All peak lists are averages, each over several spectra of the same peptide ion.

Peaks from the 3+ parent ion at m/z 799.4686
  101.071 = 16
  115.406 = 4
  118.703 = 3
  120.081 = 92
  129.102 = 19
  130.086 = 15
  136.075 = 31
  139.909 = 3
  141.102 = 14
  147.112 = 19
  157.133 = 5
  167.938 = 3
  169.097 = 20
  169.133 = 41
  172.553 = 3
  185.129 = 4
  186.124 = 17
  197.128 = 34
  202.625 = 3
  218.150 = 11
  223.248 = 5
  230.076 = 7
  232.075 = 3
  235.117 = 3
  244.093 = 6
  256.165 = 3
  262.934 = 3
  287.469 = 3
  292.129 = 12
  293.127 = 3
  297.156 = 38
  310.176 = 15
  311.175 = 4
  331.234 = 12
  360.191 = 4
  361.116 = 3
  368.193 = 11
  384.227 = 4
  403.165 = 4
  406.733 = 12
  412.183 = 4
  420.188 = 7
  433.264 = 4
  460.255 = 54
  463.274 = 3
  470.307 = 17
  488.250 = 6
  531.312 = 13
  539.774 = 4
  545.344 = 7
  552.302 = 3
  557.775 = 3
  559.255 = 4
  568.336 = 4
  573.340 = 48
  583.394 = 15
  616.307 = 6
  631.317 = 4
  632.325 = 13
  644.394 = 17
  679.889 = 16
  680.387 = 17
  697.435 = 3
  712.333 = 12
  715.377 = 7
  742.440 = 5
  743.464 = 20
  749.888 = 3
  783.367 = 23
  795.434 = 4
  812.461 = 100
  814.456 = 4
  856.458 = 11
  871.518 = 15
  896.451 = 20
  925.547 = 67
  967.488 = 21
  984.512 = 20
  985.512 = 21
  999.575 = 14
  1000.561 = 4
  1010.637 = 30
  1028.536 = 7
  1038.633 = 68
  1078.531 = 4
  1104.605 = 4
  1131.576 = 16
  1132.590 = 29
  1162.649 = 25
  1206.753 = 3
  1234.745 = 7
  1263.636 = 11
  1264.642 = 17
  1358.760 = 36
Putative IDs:
  RLSLLNDILPVYQQVLAELAK 99%
Elemental formula: C110H186N28O31 | Calculated mass: 2395.3839 Da | Matched intensity: 47% | Bond coverage: 16 of 20 | Source protein: 5-methyltetrahydropteroyltriglutamate--homocysteine methyltransferase (metE, P25665) | Organism: Escherichia coli
Marked peaks: {"101.071": "imm Q", "129.102": "y1-H2O", "130.086": "y1-NH3", "136.075": "imm Y", "147.112": "y1", "218.150": "y2", "331.234": "y3", "360.191": "internal PVY", "406.733": "b7^2+", "420.188": "internal YQQ", "463.274": "b8^2+", "470.307": "b4", "488.250": "internal PVYQ", "531.312": "y5", "568.336": "b10^2+", "583.394": "b5", "616.307": "internal PVYQQ", "644.394": "y6", "679.889": "y12^2+", "680.387": "y12^2+ iso1", "697.435": "b6", "715.377": "internal PVYQQV", "743.464": "y7", "795.434": "b7-NH3", "812.461": "b7", "871.518": "y8", "925.547": "b8", "999.575": "y9", "1010.637": "a9", "1038.633": "b9", "1162.649": "y10", "1206.753": "a11", "1234.745": "b11", "1358.760": "y12"}

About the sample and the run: Species: Escherichia coli. Fragmentation: HCD.